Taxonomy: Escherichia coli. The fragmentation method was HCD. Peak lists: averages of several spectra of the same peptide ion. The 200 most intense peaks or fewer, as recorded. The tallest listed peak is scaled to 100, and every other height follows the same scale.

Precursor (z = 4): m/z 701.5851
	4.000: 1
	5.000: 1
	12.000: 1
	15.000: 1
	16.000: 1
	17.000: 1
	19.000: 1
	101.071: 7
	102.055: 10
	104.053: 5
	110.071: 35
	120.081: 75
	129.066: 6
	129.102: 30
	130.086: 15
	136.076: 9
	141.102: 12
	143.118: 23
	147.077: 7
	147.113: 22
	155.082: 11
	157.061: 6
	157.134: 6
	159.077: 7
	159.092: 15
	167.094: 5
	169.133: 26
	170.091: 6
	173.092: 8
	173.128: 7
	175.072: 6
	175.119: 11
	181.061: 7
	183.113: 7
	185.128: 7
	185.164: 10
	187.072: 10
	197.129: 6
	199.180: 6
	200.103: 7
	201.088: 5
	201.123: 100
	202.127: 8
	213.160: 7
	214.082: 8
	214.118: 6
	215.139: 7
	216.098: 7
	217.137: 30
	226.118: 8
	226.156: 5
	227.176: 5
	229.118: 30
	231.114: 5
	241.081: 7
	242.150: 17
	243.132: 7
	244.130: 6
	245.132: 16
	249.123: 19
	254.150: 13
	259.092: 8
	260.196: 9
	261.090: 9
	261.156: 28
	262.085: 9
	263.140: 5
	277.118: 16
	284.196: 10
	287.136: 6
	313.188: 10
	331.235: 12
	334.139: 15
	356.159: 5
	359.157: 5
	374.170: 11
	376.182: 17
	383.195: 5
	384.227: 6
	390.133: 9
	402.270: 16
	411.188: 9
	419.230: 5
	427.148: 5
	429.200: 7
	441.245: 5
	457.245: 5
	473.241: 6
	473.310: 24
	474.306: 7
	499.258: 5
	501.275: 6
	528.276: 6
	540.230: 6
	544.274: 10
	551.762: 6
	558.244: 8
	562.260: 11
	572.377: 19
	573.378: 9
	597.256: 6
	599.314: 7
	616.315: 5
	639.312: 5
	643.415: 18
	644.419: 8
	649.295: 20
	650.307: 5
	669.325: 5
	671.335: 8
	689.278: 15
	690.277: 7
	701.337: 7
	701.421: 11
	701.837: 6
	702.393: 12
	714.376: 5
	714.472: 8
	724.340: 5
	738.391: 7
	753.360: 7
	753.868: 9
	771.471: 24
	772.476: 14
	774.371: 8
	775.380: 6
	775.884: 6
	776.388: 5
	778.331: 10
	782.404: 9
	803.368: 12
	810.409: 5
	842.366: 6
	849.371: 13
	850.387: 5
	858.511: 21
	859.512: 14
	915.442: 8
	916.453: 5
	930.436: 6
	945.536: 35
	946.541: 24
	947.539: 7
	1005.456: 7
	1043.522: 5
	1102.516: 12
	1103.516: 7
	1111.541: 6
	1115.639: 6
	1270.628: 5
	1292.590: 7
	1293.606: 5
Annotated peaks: 147.113 = y1, 261.156 = y2, 649.295 = y5, 778.331 = y6, 849.371 = y7, 1005.456 = y9, 1102.516 = y10, 551.762 = y10(2+), 1270.628 = y12, 229.118 = b2, 376.182 = b3, 562.260 = b5, 1111.541 = b10, 129.102 = y1-18, 130.086 = y1-17, 244.130 = y2-17, 359.157 = y3-17, 930.436 = y8-18, 724.340 = y14-17(2+), 201.123 = a2, 226.118 = int APG, 254.150 = int PGV, 284.196 = int GLL, 334.139 = int FEG, 102.055 = imm E, 110.071 = imm H, 120.081 = imm F, 159.092 = imm W, 202.127 = a2 M+1, 650.307 = y5 M+1, 850.387 = y7 M+1, 1103.516 = y10 M+1
Assignment: DLFEGLLVSDLDGHPAPGVAESWDNK + a sodium ion in place of a proton (+21.982 Da) (site open)
Est. probability: 90%
Other contenders: none in contention
Taxon: Escherichia coli